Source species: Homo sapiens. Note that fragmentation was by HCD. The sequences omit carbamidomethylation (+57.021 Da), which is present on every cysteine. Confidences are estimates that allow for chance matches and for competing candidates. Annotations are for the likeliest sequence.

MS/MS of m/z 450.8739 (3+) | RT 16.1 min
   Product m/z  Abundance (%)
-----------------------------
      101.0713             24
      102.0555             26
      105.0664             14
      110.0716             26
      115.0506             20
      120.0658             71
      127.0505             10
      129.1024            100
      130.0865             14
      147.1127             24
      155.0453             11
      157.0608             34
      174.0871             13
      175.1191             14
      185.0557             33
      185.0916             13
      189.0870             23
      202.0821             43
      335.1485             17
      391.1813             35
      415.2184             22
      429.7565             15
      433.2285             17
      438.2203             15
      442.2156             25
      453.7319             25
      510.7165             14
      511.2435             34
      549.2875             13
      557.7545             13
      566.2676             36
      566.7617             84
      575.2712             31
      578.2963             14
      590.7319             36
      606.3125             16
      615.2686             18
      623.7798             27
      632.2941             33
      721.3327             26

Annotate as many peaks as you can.
101.0713 → Imm-Q
102.0555 → y1-H2O
120.0658 → y1
174.0871 → a2
185.0557 → b2-NH3
185.0916 → int(PS)
189.0870 → y2-H2O
202.0821 → b2
391.1813 → y4
453.7319 → y9 2+
511.2435 → y10 2+
566.2676 → y11-H2O 2+
566.7617 → y11-NH3 2+
575.2712 → y11 2+
606.3125 → y6
623.7798 → y12-NH3 2+
632.2941 → y12 2+
721.3327 → y7

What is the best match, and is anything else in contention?
SNQN[+0.9840]GKDSKPSST
Confidence: 85%
Could also be: something else (prob. 15%)

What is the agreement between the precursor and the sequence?
Error -4.5 ppm vs. calculated m/z 450.8759.

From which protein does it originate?
Nucleophosmin (NPM1, P06748), residues 207 to 219.